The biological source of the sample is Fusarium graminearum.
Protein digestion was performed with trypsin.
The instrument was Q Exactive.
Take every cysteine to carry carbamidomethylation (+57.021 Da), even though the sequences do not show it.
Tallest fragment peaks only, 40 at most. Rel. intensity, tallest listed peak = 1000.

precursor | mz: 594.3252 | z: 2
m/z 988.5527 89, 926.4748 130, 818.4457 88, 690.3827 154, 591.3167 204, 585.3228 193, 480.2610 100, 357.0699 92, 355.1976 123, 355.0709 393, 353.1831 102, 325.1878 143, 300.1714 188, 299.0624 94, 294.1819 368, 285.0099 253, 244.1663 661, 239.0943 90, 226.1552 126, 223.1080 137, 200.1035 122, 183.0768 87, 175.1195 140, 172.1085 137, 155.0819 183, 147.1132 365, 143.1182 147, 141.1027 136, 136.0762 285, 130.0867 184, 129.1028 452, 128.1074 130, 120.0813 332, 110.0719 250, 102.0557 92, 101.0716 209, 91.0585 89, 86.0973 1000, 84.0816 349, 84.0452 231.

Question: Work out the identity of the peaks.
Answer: 147.1132: y1, 244.1663: y2, 591.3167: y5, 690.3827: y6, 818.4457: y7, 988.5527: y9, 200.1035: b2, 129.1028: y1-H2O, 130.0867: y1-NH3, 226.1552: y2-H2O, 355.1976: y3-H2O, 183.0768: b2-NH3, 353.1831: b4-NH3, 480.2610: b5-H2O, 926.4748: b9-H2O, 101.0716: a1, 172.1085: a2, 585.3228: parent-H2O^2+, 84.0452: imm E-H2O, 84.0816: imm K-NH3, 86.0973: imm L/I, 102.0557: imm E, 120.0813: imm F

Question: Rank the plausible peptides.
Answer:
- QAGLQVFAEPK (0.99)

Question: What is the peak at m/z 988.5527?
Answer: m/z 988.5527, ion y9, the last 9 residues (GLQVFAEPK), charge 1+.

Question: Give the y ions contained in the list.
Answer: y1, y2, y5, y6, y7 and y9.